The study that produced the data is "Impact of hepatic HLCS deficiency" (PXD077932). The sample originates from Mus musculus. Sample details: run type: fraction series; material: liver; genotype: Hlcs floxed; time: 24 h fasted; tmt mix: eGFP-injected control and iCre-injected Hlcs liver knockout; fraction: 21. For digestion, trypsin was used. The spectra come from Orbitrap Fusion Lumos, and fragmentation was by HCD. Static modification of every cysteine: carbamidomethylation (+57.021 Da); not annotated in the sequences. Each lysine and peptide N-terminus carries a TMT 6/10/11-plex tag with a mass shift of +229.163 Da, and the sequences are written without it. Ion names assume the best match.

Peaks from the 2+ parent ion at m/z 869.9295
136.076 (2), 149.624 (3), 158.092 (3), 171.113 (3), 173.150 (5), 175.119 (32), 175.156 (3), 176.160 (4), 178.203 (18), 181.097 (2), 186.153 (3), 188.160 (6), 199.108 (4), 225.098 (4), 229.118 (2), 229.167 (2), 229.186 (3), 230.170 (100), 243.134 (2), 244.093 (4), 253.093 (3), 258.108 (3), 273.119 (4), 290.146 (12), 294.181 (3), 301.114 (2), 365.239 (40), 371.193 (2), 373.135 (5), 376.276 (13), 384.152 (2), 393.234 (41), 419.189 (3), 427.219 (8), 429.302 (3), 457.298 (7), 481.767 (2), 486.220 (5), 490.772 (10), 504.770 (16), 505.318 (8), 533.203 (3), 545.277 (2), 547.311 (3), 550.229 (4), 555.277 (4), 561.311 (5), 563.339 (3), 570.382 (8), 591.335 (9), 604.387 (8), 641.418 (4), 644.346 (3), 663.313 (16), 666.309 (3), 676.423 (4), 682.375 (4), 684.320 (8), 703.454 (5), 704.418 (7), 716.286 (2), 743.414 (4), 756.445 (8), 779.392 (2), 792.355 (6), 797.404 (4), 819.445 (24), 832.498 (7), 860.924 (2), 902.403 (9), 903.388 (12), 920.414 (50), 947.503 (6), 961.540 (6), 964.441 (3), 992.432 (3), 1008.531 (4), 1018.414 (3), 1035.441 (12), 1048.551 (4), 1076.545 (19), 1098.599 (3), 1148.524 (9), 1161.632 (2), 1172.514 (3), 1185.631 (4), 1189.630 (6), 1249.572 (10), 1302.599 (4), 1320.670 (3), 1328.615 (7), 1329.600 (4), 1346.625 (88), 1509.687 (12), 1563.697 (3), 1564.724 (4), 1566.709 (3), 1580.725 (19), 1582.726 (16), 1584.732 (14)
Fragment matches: imm. Y (136.076), y1-NH3 (158.092), int. PT-CO (171.113), y1 (175.119), int. PT-H2O (181.097), int. PT (199.108), int. ID (229.118), intact tag (230.170), int. EL (243.134), int. DQ (244.093), int. QE (258.108), y2-NH3 (273.119), y2 (290.146), a1 (365.239), int. QEL (371.193), int. DQE (373.135), b1 (393.234), y3 (419.189), int. PTID (427.219), int. IDQE (486.220), y4-NH3 (533.203), y4 (550.229), int. PTIDQ (555.277), a3 (563.339), b3 (591.335), y5 (663.313), a4 (676.423), int. PTIDQE (684.320), b4 (704.418), y6 (792.355), b5 (819.445), prec-H2O^2+ (860.924), y7-H2O (902.403), y7-NH3 (903.388), y7 (920.414), b6 (947.503), y8-NH3 (1018.414), y8 (1035.441), a7 (1048.551), b7 (1076.545), y9 (1148.524), a8 (1161.632), b8 (1189.630), y10 (1249.572), b9 (1320.670), y11-H2O (1328.615), y11-NH3 (1329.600), y11 (1346.625)
Peptide matches:
  YPTIDQELMEDR	confident, 99%
PTMs: only the fixed ones
Molecular formula: C72[13C]4H120N17[15N]O26S
Intensity explained: 67%
Bonds covered: 11 of 11
Organism: Mus musculus
Residues whose order the peaks leave open: none
Looks chimeric with: AGVLADDHLIEVNGENVENASHEEVVEK, 4+, precursor 869.45. Ions: y1 (376.276), b3 (457.298), y2 (505.318), b4 (570.382), y3 (604.387), b5 (641.418), y4 (703.454), b6 (756.445), y5 (832.498), y6 (961.540), b8 (1008.531), y7 (1098.599), y8 (1185.631)